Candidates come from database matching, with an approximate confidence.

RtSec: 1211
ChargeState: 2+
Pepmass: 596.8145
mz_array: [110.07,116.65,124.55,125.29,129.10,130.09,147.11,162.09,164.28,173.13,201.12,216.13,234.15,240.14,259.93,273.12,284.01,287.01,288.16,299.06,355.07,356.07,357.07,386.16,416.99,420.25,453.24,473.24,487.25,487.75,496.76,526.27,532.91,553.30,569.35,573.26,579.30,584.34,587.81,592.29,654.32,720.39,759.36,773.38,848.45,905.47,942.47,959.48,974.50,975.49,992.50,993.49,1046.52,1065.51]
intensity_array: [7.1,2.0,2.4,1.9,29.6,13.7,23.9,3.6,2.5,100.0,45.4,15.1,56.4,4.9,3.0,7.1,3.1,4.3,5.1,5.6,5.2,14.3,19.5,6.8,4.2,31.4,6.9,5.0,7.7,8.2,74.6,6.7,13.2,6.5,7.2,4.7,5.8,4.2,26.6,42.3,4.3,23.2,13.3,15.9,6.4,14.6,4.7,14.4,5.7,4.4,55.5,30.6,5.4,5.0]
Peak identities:
mz,ion
147.11,y1 +K
234.15,y2 +S
420.25,y4 +SV
592.29,y6 +GD
720.39,y7 +K
848.45,y8 +Q
905.47,y9 +G
453.24,y9++
992.50,y10 +S
496.76,y10++
553.30,y11++ +L
201.12,b2 +SL
288.16,b3 +S
473.24,b5 +GQ
773.38,b8 +KGD
959.48,b10 +SV
1046.52,b11 +S
129.10,y1-H2O
130.09,y1-NH3
216.13,y2-H2O
974.50,y10-H2O
487.75,y10-H2O++
173.13,a2
587.81,parent-H2O++
273.12,internal SGQ
Call: SLSGQKGDSVSK (99%)
Formula: C48H85N15O20
Intensity explained: 76%
Cleavages seen: 9 of 11
Protein match: RNA-binding protein FXR2 (FXR2, P51116)
Location: 637-648
Organism: Homo sapiens
Neutral mass: 1191.614 Da

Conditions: Source organism: Homo sapiens. Dissociation method: HCD.